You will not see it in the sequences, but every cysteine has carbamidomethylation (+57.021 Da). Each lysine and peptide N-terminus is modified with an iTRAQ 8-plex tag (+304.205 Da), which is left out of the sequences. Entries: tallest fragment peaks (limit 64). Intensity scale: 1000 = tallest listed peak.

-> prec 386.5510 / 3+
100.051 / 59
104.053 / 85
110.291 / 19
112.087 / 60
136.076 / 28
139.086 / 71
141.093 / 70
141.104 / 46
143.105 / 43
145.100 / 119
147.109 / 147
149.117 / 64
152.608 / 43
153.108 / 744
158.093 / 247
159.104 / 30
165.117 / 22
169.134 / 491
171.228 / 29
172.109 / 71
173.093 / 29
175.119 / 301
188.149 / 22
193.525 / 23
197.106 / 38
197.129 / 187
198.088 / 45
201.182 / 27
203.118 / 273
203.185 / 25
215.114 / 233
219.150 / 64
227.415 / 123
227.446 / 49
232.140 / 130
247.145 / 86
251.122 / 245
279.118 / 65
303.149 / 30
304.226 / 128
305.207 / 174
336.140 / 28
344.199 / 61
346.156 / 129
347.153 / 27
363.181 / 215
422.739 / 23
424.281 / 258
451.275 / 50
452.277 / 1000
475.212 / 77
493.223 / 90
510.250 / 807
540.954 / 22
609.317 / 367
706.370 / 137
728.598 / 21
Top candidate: FPVFMGR (prob. 99%)
Modified residues: only the fixed ones
Formula: C48[13C]7H84N13[15N]O11S
Precursor error: -5.0 ppm
Protein match: Serpin family G member 1 (SERPING1, A0A452F9H1)
Protein positions: 462-468
Residues the ladder does not order: none
Ion assignments:
* 175.12 = y(1)
* 232.14 = y(2)
* 363.18 = y(3)
* 510.25 = y(4)
* 609.32 = y(5)
* 706.37 = y(6)
* 452.28 = b(1)
* 158.09 = y(1)-NH3
* 215.11 = y(2)-NH3
* 346.16 = y(3)-NH3
* 493.22 = y(4)-NH3
* 424.28 = a(1)
* 169.13 = int PV-CO
* 197.13 = int PV
* 219.15 = int VF-CO
* 247.15 = int VF
* 251.12 = int FM-CO
* 279.12 = int FM
* 336.14 = int FMG
* 344.20 = int PVF
* 104.05 = imm(M)
* 112.09 = imm(R-NH3)

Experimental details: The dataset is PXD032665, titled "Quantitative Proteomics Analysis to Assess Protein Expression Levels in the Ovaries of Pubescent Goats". Sample from Capra hircus. Sample details: strain: Anhui white goat; material: ovary; itraq mix: prepubertal and pubertal ovaries. Cleavage enzyme: trypsin. The spectra were recorded on Q Exactive HF.